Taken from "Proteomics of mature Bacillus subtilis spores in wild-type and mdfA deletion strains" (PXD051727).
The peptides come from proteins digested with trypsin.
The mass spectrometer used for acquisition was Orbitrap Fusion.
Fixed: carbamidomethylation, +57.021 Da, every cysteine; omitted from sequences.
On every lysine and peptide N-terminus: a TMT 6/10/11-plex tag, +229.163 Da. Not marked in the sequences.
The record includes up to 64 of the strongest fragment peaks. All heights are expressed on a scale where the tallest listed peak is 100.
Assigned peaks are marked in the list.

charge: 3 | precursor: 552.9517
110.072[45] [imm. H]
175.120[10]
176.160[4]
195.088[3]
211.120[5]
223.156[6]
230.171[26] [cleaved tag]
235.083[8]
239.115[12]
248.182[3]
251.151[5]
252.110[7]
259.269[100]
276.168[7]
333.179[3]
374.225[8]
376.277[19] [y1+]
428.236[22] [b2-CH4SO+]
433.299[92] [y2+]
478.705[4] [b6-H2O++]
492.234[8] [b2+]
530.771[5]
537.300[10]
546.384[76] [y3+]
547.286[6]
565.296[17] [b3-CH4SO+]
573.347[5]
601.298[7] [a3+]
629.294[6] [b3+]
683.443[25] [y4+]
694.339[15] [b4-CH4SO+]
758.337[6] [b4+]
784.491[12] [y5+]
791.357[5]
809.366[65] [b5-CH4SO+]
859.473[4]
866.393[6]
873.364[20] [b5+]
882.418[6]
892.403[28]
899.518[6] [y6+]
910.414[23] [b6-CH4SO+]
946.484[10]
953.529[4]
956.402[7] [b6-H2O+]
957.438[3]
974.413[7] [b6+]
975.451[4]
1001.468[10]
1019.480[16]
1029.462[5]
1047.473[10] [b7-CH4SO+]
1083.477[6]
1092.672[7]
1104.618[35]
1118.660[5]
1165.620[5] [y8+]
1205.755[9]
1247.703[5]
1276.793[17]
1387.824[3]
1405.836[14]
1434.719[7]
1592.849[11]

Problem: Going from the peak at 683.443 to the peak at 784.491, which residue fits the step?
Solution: The peaks are 101.048 apart, matching threonine (T) with residue mass 101.048.

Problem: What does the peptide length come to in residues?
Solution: Residues: 10.

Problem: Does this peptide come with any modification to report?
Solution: Yes, as follows: oxidation on M1.

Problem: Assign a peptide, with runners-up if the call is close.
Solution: M(+15.99)DHEDTHLGK (confident, 99%)

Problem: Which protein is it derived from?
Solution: Uncharacterized protein YqhY (yqhY, P54519), residues 9 to 18.

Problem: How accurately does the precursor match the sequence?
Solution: The mass error is -0.6 ppm, as the calculated m/z is 552.9520.